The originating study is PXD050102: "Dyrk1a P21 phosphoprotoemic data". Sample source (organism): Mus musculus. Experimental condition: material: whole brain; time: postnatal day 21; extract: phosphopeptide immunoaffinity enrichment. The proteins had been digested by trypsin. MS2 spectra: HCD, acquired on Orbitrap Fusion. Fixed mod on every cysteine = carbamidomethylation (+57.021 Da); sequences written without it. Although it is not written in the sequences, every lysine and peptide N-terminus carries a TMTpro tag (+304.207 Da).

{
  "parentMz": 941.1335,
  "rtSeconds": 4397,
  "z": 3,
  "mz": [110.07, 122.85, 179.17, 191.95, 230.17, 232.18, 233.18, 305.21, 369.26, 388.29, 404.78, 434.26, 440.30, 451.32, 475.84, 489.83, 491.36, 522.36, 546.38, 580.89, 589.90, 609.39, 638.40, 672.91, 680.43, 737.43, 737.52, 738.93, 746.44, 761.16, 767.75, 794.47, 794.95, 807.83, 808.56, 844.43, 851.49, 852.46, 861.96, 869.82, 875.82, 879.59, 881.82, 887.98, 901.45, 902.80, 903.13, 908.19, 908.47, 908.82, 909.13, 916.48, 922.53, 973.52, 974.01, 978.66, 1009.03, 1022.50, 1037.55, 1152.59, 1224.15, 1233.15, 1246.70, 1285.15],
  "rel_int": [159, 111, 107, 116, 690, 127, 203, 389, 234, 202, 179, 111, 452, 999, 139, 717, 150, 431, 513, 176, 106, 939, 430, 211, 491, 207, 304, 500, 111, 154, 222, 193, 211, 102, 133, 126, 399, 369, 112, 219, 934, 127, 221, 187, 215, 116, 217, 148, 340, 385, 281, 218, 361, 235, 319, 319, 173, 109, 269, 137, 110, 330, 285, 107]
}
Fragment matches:
| m/z | ion |
|---|---|
| 305.21 | cleaved tag |
| 369.26 | b1²⁺ |
| 404.78 | b2²⁺ |
| 440.30 | b3²⁺ |
| 451.32 | y1 |
| 489.83 | b4²⁺ |
| 522.36 | y2 |
| 546.38 | b5²⁺ |
| 580.89 | b6-H3PO4²⁺ |
| 609.39 | y3 |
| 638.40 | b7-H3PO4²⁺ |
| 680.43 | y4 |
| 737.52 | b1 |
| 794.47 | y5 |
| 808.56 | b2 |
| 851.49 | y6 |
| 879.59 | b3 |
| 901.45 | b11-H3PO4²⁺ |
| 908.47 | prec-H3PO4³⁺ |
| 922.53 | y7 |
| 978.66 | b4 |
| 1022.50 | b14-H3PO4²⁺ |
| 1037.55 | y8 |
| 1152.59 | y9 |
Best match: KAAVLS(+79.97)DS(+79.97)EDDAGNASAK
Confidence: confident
Competing matches: -
Mods: phosphorylation on S6 and phosphorylation on S8
Calculated monoisotopic mass: 2820.3765 Da
Bonds covered: 14 of 17
Protein match: Protein IWS1 homolog (Iws1, Q8C1D8)
Position in protein: 338-355
Precursor neutral mass: 2820.379 Da
Order taken from the database: S6-E9